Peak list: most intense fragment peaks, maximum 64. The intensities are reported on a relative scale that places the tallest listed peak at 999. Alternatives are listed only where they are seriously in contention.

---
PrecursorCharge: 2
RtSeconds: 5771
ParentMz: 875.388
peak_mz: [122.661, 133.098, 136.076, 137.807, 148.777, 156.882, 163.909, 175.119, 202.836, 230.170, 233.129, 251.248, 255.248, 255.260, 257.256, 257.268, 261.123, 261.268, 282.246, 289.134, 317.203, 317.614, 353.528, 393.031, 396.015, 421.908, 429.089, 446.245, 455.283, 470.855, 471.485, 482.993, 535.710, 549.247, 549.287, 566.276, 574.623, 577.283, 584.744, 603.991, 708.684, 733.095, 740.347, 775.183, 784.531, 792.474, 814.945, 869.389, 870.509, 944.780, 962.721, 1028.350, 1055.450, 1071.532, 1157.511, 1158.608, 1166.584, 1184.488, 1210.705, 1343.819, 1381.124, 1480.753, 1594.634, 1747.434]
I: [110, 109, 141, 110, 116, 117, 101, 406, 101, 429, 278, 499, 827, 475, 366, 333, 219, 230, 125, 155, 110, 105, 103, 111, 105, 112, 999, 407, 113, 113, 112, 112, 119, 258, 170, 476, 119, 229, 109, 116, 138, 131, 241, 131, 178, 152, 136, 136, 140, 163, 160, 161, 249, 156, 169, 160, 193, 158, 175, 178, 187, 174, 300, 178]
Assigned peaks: 136.076 = imm. Y, 175.119 = y1, 230.170 = whole tag, 289.134 = y2-NH3, 317.203 = b1, 446.245 = b2, 549.247 = y4-NH3, 549.287 = a3, 566.276 = y4, 577.283 = b3, 740.347 = b4, 869.389 = b5, 1055.450 = b7, 1184.488 = b8
Ranking:
  [TMT6plex]-SEMYEEGEPYMR | almost certain, 99%
Modified residues: a TMT 6/10/11-plex tag on the N-terminus; Chemical formula: C72[13C]4H113N16[15N]O26S2; Monoisotopic mass: 1748.7589 Da; Source protein: Si:ch211-150o23.2 (A0A3Q2DTR5); Protein positions: 74-85; Neutral mass: 1748.761 Da

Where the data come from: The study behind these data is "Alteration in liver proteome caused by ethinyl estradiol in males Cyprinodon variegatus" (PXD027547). The sample under study is from Cyprinodon variegatus. The study asks how the synthetic estrogen ethinyl estradiol changes the liver proteome of adult male sheepshead minnow. Fish were exposed to 100 ng/L ethinyl estradiol or a DMSO solvent control for 7 days. Five pools per treatment, each of three fish, were labelled in one TMT10-plex set and split into 8 fractions. Sample details: run type: fraction series; material: liver; sex: male; TMT mix: 5 ethinyl estradiol 100 ng/L pools and 5 solvent control (DMSO) pools; time: 7 days exposure. Cleaved with trypsin. Data were collected on LTQ Orbitrap Elite.